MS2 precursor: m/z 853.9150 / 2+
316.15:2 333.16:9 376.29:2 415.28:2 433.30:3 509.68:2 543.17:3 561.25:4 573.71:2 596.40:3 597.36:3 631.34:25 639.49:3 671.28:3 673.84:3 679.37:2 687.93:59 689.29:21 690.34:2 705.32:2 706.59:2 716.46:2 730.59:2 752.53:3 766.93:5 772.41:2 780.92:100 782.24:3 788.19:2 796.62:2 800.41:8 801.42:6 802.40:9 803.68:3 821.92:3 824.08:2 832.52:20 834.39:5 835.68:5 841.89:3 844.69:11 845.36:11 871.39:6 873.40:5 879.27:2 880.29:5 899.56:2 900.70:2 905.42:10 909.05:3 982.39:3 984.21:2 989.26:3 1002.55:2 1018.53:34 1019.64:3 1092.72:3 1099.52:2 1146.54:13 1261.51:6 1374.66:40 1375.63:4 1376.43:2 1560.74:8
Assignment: (+229.16)-MTDQEAIQDLWQ (confidence 99%)
Mods: a TMT 6/10/11-plex tag on the N-terminus
Calculated mass: 1705.8184 Da
Matched intensity: 38%
Bond coverage: 8 of 11
Protein: Nucleophosmin (NPM1, P06748)
Protein positions: 278-289
Taxon: Homo sapiens
Cleavage: one end was not made by the enzyme
Matched peaks: 561.25 y4, 689.29 y5 +Q, 802.40 y6 +I, 873.40 y7 +A, 705.32 b4, 834.39 b5 +E, 905.42 b6 +A, 1018.53 b7 +I, 1146.54 b8 +Q, 1261.51 b9 +D, 1374.66 b10 +L, 1560.74 b11 +W, 316.15 y2-NH3, 543.17 y4-H2O, 671.28 y5-H2O, 333.16 y2 or a1, 844.69 precursor-H2O++, 690.34 y5 13C, 1019.64 b7 13C, 1375.63 b10 13C

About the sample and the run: The sample was obtained from Homo sapiens. Conditions of this sample: fraction: 17. enzyme=trypsin. Data were collected with CID fragmentation on Orbitrap Fusion Lumos. Fragment m/z values are accurate only to about 0.5.